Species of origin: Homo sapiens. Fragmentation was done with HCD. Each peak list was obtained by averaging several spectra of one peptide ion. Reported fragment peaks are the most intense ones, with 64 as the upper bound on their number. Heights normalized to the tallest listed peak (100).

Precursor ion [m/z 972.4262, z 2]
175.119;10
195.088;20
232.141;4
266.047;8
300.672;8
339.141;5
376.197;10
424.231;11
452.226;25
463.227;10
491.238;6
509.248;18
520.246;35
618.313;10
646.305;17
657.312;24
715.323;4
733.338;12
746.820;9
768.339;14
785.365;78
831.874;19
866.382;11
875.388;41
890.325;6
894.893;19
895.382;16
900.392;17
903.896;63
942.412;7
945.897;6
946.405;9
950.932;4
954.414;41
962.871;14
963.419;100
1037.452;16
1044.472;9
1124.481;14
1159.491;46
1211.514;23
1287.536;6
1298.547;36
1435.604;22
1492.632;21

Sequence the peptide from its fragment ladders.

Precursor neutral mass is 1942.838 Da (m/z 972.4262, charge state 2+).

y ladder (C-terminus first), start = water + proton (19.018):
y1 175.119: +156.101 = R
y2 232.141: +57.022 = G
y4 376.197: +144.056 = a gap that may be G + S (this step gives no order)
y5 463.227: +87.030 = S
y6 520.246: +57.019 = G
y7 657.312: +137.066 = H
y8 785.365: +128.053 = Q
y9 900.392: +115.027 = D
y10 1037.452: +137.060 = H
y11 1124.481: +87.029 = S
y12 1211.514: +87.033 = S
y13 1298.547: +87.033 = S
y14 1435.604: +137.057 = H
y15 1492.632: +57.028 = G
What remains between the final y ion and the whole peptide (MH+)? 451.21 = a stretch of undetermined residues

b series read N-terminus first; origin at a proton (1.007):
b2 195.088: +194.081 = a gap that may be G + H (this step gives no order)
b4 339.141: +144.053 = a gap that may be G + S (this step gives no order)
b5 452.226: +113.085 = L/I
b6 509.248: +57.022 = G
b7 646.305: +137.057 = H
b8 733.338: +87.033 = S
b ion 1044.472: +311.134 = a stretch of undetermined residues
b ion 1159.491: +115.019 = D
b ion 1287.536: +128.045 = Q

Partial sequence: <gap 194.081><gap 144.053>LGHSSSHDQHGS<gap 144.056>GR. I and L are not distinguished.

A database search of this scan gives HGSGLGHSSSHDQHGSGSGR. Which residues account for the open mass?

Gap 194.081 -> HG (194.080)
Gap 144.053 -> SG (144.053)
Gap 144.056 -> GS (144.053)
Its calculated mass is 1942.838 Da, and the precursor gives 1942.838.

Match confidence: 0.99
Assignments: {"175.12": "y(1)", "195.09": "b(2)", "232.14": "y(2)", "339.14": "b(4)", "376.20": "y(4)", "424.23": "a(5)", "452.23": "b(5)", "463.23": "y(5)", "491.24": "b(6)-H2O", "509.25": "b(6)", "520.25": "y(6)", "618.31": "a(7)", "646.31": "b(7)", "657.31": "y(7)", "715.32": "b(8)-H2O", "733.34": "b(8)", "746.82": "y(15) 2+", "768.34": "y(8)-NH3", "785.37": "y(8)", "831.87": "y(17) 2+", "866.38": "y(18)-H2O 2+", "875.39": "y(18) 2+", "894.89": "y(19)-H2O 2+", "895.38": "y(19)-NH3 2+", "900.39": "y(9)", "903.90": "y(19) 2+", "963.42": "precursor-H2O 2+", "1037.45": "y(10)", "1044.47": "b(11)", "1124.48": "y(11)", "1159.49": "b(12)", "1211.51": "y(12)", "1287.54": "b(13)", "1298.55": "y(13)", "1435.60": "y(14)", "1492.63": "y(15)"}